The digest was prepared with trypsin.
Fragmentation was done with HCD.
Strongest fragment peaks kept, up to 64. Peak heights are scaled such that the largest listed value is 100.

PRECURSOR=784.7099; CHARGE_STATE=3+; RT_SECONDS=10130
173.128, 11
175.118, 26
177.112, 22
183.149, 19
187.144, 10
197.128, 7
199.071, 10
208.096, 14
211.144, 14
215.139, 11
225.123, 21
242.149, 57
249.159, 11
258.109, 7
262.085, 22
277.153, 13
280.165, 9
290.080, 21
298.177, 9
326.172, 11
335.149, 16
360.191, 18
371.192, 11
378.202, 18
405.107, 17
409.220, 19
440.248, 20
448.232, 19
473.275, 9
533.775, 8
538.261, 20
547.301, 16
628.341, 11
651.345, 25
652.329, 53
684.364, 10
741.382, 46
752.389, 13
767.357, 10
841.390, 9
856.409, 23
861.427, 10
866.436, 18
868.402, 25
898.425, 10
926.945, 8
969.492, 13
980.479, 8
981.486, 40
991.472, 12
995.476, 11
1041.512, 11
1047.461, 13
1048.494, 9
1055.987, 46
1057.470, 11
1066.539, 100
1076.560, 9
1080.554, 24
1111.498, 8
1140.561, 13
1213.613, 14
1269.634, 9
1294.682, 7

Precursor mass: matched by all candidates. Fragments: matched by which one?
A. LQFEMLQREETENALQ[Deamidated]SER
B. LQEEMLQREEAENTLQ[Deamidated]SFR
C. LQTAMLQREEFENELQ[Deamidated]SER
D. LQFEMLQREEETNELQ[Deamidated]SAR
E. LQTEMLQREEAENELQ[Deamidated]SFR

LQEEMLQREEAENTLQ[Deamidated]SFR (B). Per candidate, the matched b and y ions number 5 for A, 14 for B, 4 for C, 4 for D and 7 for E.

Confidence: firm
Peak annotations:
m/z 175.118: y1
m/z 409.220: y3
m/z 538.261: y4
m/z 651.345: y5
m/z 326.172: y5^2+
m/z 752.389: y6
m/z 866.436: y7
m/z 995.476: y8
m/z 861.427: y14^2+
m/z 926.945: y15^2+
m/z 991.472: y16^2+
m/z 1055.987: y17^2+
m/z 242.149: b2
m/z 371.192: b3
m/z 1048.494: y9-H2O
m/z 1111.498: y18-NH3^2+
m/z 225.123: b2-NH3